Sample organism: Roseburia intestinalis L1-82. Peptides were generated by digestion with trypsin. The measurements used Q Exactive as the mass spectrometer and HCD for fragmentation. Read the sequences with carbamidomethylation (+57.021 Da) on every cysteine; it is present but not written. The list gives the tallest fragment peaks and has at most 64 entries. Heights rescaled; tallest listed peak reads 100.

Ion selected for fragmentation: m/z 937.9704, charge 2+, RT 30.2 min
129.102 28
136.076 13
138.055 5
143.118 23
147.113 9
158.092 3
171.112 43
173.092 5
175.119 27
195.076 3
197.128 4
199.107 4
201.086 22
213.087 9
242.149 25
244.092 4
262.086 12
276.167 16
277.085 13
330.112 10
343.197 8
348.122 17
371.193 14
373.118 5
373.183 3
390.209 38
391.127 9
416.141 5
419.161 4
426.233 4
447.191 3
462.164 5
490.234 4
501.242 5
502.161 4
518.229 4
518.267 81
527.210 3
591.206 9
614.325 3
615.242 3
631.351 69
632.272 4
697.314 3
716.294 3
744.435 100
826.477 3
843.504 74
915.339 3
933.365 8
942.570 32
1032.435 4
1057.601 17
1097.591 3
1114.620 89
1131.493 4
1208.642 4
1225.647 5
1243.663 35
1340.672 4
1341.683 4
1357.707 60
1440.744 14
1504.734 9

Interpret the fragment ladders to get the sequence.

The precursor at m/z 937.9704, charge 2+, has a neutral mass of 1873.926 Da.

y series (read from the C-terminus; start 19.018, water plus a proton):
y1 175.119: +156.101 = R
y2 276.167: +101.048 = T
y3 390.209: +114.042 = N
y4 518.267: +128.058 = Q
y5 631.351: +113.084 = L/I
y6 744.435: +113.084 = L/I
y7 843.504: +99.069 = V
y8 942.570: +99.066 = V
y9 1057.601: +115.031 = D
y10 1114.620: +57.019 = G
y11 1243.663: +129.043 = E
y12 1357.707: +114.044 = N
y13 1504.734: +147.027 = M(+15.99)
Remainder from the last y ion to MH+: 370.20 = a gap that this step does not resolve

b series read N-terminus first; origin at a proton (1.007):
b2 171.112: +170.105 = a gap that fits A + V, or G + L/I (order open)
b3 242.149: +71.037 = A
b4 371.193: +129.044 = E
b5 518.229: +147.036 = M(+15.99)
b6 632.272: +114.043 = N
b 933.365: +301.093 = a gap that fits D + W (order open)
b 1032.435: +99.070 = V
b 1131.493: +99.058 = V

Together the steps give [170.105 Da]AEM(ox)NEGDVVLLQNTR, with each open stretch written as its mass. Any L could be I.

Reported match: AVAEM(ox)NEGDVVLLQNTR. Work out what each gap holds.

170.105: AV, 170.106 by calculation
The whole peptide comes to 1873.920 Da, against 1873.926 measured.

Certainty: 0.99
Ion assignments:
143.118 → a(2)
158.092 → y(1)-NH3
171.112 → b(2)
173.092 → internal AE-CO
175.119 → y(1)
201.086 → internal AE
242.149 → b(3)
244.092 → internal NE
262.086 → internal M(ox)N
276.167 → y(2)
277.085 → internal EM(ox)
330.112 → internal AEM(ox)-H2O
343.197 → a(4)
348.122 → internal AEM(ox)
371.193 → b(4)
373.118 → internal EM(ox)N-H2O
373.183 → y(3)-NH3
390.209 → y(3)
391.127 → internal EM(ox)N
416.141 → internal NEGD
447.191 → internal VAEM(ox)
462.164 → internal AEM(ox)N
490.234 → a(5)
501.242 → y(4)-NH3
518.229 → b(5)
518.267 → y(4)
614.325 → y(5)-NH3
615.242 → b(6)-NH3
631.351 → y(5)
632.272 → b(6)
697.314 → b(7)-CH4SO
744.435 → y(6)
826.477 → y(7)-NH3
843.504 → y(7)
933.365 → b(9)
942.570 → y(8)
1032.435 → b(10)
1057.601 → y(9)
1097.591 → y(10)-NH3
1114.620 → y(10)
1131.493 → b(11)
1225.647 → y(11)-H2O
1243.663 → y(11)
1340.672 → y(12)-NH3
1341.683 → y(12)-NH3 M+1
1357.707 → y(12)
1440.744 → y(13)-CH4SO
1504.734 → y(13)